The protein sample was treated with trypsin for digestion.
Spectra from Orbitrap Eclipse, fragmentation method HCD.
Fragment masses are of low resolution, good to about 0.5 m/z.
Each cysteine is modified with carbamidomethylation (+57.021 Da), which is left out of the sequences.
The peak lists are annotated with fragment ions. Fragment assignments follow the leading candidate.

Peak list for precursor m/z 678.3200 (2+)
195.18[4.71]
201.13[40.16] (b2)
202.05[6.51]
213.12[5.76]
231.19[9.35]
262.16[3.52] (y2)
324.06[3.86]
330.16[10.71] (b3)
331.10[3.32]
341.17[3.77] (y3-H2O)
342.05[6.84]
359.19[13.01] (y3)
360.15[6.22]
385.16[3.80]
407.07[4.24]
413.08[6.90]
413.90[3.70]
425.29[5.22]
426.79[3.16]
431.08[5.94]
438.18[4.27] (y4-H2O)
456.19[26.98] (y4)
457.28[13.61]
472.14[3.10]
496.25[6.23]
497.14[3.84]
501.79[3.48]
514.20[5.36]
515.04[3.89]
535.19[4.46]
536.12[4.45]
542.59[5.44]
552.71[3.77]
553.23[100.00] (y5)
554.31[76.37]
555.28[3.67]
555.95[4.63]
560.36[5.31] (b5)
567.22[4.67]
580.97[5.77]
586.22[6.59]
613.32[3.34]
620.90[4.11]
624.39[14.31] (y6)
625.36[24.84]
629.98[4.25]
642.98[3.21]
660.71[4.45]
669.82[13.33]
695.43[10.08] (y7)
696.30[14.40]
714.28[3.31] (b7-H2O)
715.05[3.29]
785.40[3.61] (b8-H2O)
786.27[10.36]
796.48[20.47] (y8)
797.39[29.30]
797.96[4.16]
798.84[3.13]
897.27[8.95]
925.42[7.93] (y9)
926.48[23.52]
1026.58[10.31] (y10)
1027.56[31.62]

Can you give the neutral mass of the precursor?
The calculation (m/z − 1.00728) × 2 returns 1354.625 Da.

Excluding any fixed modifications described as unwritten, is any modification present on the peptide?
Modifications to report: none.

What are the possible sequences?
AEETETAAPPPDK
Certainty: firm
Other contenders: nothing close

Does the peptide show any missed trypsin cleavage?
The peptide contains none.

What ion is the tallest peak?
The identity of the m/z 553.23 peak is y5: the last 5 residues (PPPDK), charge 1+.